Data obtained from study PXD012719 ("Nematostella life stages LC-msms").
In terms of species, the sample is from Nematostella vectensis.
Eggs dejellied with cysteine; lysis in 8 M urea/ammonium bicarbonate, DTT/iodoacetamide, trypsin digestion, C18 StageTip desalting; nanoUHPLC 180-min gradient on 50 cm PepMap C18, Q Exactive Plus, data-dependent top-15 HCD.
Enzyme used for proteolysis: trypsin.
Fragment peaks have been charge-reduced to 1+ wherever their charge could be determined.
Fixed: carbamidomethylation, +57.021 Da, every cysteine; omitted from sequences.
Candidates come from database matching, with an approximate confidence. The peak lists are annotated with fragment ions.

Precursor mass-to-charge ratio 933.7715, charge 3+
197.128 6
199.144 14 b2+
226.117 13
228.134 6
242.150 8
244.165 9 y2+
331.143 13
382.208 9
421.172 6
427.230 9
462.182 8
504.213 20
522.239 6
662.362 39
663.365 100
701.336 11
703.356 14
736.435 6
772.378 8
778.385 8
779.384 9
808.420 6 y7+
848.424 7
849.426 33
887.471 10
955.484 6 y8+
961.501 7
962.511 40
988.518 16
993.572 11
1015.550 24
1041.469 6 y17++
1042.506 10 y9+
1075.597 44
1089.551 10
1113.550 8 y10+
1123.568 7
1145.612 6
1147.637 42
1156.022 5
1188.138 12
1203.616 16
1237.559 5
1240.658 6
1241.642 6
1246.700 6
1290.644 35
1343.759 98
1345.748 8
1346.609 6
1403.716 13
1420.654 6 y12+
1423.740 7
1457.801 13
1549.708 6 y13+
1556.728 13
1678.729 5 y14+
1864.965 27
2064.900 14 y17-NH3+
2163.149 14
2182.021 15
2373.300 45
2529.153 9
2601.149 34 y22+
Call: VVAGYEVQQFEECFASFGESYKPK, fairly confident, 90%
Chemical formula: C128H183N29O40S | Theoretical neutral mass: 2798.2898 Da | Precursor error: +1.0 ppm | Matched intensity: 12% | Backbone bonds with an ion: 10 of 23 | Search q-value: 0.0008 | Order taken from the database: A3-V7, Q8-F10, C13-F14, G18-K22, P23-K24